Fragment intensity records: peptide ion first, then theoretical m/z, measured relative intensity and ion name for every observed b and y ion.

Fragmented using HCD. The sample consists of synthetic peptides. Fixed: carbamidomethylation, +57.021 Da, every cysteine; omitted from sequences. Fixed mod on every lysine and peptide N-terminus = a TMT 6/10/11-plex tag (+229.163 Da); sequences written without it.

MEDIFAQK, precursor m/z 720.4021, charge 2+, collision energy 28
361.211 300 b1
376.276 420 y1
490.253 240 b2
504.334 220 y2
575.371 280 y3
605.280 999 b3
718.364 240 b4
722.440 290 y4
835.524 360 y5
865.433 140 b5
936.470 100 b6
950.551 90 y6
1064.528 70 b7
1079.593 80 y7

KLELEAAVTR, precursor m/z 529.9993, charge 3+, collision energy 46
175.119 689 y1
276.167 100 y2
294.218 190 b1 2+
350.760 90 b2 2+
375.235 50 y3
415.281 589 b3 2+
446.272 80 y4
471.823 230 b4 2+
517.309 310 y5
536.344 999 b5 2+
571.863 490 b6 2+
587.428 50 b1
607.381 130 b7 2+
646.352 110 y6
759.436 150 y7
829.555 40 b3
888.479 70 y8
942.639 10 b4
1001.563 100 y9
1071.681 30 b5
1142.719 20 b6
1213.756 10 b7

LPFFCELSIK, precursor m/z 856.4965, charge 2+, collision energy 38
343.254 999 b1
376.276 480 y1
440.307 40 b2
489.360 150 y2
576.392 260 y3
587.375 60 b3
685.373 30 y9 2+
689.476 120 y4
734.444 30 b4
818.518 50 y5
894.474 20 b5
978.549 70 y6
1023.517 40 b6
1125.618 50 y7
1136.601 20 b7
1223.633 20 b8
1272.686 20 y8
1369.739 130 y9

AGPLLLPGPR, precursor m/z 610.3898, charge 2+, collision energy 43
175.119 240 y1
270.169 27 y5 2+
272.172 173 y2
301.207 653 b1
329.193 80 y3
358.229 546 b2
383.253 40 y7 2+
426.246 759 y4
455.282 80 b3
539.330 160 y5
568.366 999 b4
652.414 93 y6
681.450 932 b5
765.498 40 y7
794.534 280 b6
862.551 133 y8
919.572 266 y9
948.608 27 b8

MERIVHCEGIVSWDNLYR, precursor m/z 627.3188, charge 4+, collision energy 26
175.119 40 y1
338.182 60 y2
428.885 50 b8 3+
433.711 30 y6 2+
447.892 270 b9 3+
451.266 40 y3
477.227 20 y7 2+
485.586 40 b10 3+
498.287 70 b6 2+
518.609 10 b11 3+
547.620 30 b12 3+
565.309 190 y4
578.302 40 b7 2+
642.823 70 b8 2+
647.989 10 b14 3+
671.334 999 b9 2+
680.336 420 y5
723.698 20 b16 3+
727.876 969 b10 2+
777.410 360 b11 2+
820.926 190 b12 2+
866.416 270 y6
953.448 519 y7
971.479 30 b14 2+
1052.516 140 y8

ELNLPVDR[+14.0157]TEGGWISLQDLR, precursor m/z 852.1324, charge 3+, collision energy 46
175.119 450 y1
288.203 999 y2
359.213 370 b1
403.230 30 y3
472.297 190 b2
531.289 20 y4
586.340 569 b3
644.373 30 y5
699.424 220 b4
705.893 20 b10 2+
731.405 70 y6
762.915 80 b12 2+
772.913 10 y13 2+
844.489 30 y7
855.954 40 b13 2+
895.545 20 b6
1010.572 40 b7
1087.589 20 y9
1144.611 50 y10
1273.654 20 y11
1374.701 20 y12
1524.822 10 b12

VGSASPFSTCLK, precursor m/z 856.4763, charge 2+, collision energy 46
329.239 549 b1
376.276 589 y1
386.260 500 b2
473.292 999 b3
489.360 250 y2
544.329 629 b4
631.361 619 b5
649.390 210 y3
728.414 20 b6
750.438 120 y4
837.470 130 y5
875.482 80 b7
962.514 40 b8
984.539 30 y6
1063.562 30 b9
1081.591 80 y7
1168.623 20 y8

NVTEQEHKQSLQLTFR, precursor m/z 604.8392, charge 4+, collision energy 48
175.119 569 y1
322.187 120 y2
344.213 999 b1
423.235 180 y3
443.282 719 b2
475.601 80 b8 3+
518.288 60 b9 3+
534.270 80 b7 2+
536.319 170 y4
544.329 470 b3
547.298 40 b10 3+
664.378 150 y5
665.374 60 b13 3+
673.372 500 b4
675.409 110 y9 2+
712.899 30 b8 2+
743.938 50 y10 2+
777.462 90 y6
801.430 240 b5
864.494 110 y7
930.473 170 b6
992.552 90 y8